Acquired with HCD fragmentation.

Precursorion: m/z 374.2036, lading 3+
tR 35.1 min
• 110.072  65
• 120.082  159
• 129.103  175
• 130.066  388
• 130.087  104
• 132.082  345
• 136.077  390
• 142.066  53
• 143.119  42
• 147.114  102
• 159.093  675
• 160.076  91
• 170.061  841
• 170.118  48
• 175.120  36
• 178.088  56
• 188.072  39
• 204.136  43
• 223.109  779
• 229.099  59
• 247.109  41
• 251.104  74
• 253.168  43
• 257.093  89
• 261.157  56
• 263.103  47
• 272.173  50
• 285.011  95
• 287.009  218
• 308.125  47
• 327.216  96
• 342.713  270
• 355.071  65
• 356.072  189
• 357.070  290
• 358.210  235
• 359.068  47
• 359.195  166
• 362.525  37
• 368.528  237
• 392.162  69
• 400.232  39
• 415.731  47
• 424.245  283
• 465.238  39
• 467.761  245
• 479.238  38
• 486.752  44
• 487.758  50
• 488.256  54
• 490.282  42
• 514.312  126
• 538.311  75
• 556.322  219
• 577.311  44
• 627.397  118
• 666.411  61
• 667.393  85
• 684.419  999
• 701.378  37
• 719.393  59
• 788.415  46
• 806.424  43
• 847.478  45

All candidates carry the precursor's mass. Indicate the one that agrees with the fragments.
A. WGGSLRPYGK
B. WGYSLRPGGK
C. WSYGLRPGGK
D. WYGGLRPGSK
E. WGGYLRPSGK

C = WSYGLRPGGK. Tally of matched b and y ions: 3 for A, 7 for B, 11 for C, 2 for D and 3 for E.

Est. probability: 99%
Annotation:
147.114  y1+
204.136  y2+
261.157  y3+
358.210  y4+
514.312  y5+
627.397  y6+
684.419  y7+
342.713  y7++
847.478  y8+
424.245  y8++
467.761  y9++
129.103  y1-H2O+
130.087  y1-NH3+
667.393  y7-NH3+
415.731  y8-NH3++
479.238  b9-NH3++
368.528  precursor-NH3+++
223.109  int. SY-CO
251.104  int. SY
308.125  int. SYG
327.216  int. GLR
490.282  int. YGLR
136.077  Imm-Y
159.093  Imm-W